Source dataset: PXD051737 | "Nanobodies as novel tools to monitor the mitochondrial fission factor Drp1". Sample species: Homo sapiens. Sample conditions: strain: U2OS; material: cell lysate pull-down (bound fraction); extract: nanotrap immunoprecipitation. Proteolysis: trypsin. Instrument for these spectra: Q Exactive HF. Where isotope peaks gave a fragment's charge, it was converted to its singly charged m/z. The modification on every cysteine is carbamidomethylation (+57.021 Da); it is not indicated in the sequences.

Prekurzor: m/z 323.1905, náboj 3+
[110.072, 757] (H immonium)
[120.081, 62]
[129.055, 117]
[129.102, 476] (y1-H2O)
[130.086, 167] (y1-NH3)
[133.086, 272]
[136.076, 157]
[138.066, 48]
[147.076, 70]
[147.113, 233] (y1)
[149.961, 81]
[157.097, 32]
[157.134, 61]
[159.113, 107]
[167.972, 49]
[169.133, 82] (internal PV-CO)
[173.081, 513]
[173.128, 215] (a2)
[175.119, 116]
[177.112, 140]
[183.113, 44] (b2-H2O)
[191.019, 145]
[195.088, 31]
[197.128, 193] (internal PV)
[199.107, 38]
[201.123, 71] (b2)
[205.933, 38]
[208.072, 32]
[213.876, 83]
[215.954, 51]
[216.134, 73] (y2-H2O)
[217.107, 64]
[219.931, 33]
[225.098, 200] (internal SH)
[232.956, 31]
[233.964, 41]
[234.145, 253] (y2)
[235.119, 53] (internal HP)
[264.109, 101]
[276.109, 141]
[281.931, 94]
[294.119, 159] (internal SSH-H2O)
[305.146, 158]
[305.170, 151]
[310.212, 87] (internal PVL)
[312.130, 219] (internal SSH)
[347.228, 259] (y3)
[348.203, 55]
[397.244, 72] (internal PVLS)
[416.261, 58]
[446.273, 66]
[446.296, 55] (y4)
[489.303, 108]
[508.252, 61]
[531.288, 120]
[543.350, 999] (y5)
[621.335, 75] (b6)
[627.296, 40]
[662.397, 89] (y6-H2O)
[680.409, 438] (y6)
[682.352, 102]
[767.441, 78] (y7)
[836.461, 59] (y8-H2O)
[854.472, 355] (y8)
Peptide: LSSHPVLSK (confidence 0.99)
Theoretical neutral mass: 966.5498 Da
Share of listed intensity explained: 61%
Bond coverage: 8 of 8
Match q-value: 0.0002
Protein: Sorting nexin-5 (SNX5, Q9Y5X3)
Position in protein: 150-158
Neutral mass: 966.550 Da